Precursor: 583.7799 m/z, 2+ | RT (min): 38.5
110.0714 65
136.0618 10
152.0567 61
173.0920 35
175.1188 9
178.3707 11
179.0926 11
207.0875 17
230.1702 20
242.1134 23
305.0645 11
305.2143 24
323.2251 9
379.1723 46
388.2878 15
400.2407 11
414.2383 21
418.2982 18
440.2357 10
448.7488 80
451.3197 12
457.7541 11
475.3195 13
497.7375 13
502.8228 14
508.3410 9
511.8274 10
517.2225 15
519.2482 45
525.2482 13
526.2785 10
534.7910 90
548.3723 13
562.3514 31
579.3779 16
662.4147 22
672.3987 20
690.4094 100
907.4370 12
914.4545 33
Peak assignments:
- 173.0920: y_2
- 418.2982: b_1
- 475.3195: b_2
- 562.3514: b_3
- 690.4094: b_4
- 414.2383: b_5++
- 497.7375: b_6++
- 242.1134: y_3-H3PO4
- 379.1723: y_4-H3PO4
- 672.3987: b_4-H2O
- 448.7488: b_6-H3PO4++
- 662.4147: a_4
- 534.7910: precursor-H3PO4++
- 305.0645: internal-HS[Phospho]
- 110.0714: imm. H
- 305.2143: tag ion
Best candidate: [TMTpro]-LGSQHS[Phospho]PG
Chance of being right: 0.99
Precursor error: -0.1 ppm
Explained intensity: 61%
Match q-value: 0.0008
Measured neutral mass: 1165.545 Da
Residues whose order the peaks leave open: P7-G8

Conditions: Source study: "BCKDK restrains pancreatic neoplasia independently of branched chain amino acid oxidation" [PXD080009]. Sample source (organism): Mus musculus. The sample: material: pancreas tissue; extract: phosphopeptide enrichment (Fe-NTA). Digestion: trypsin. Spectra were recorded on Orbitrap Fusion Lumos using HCD fragmentation.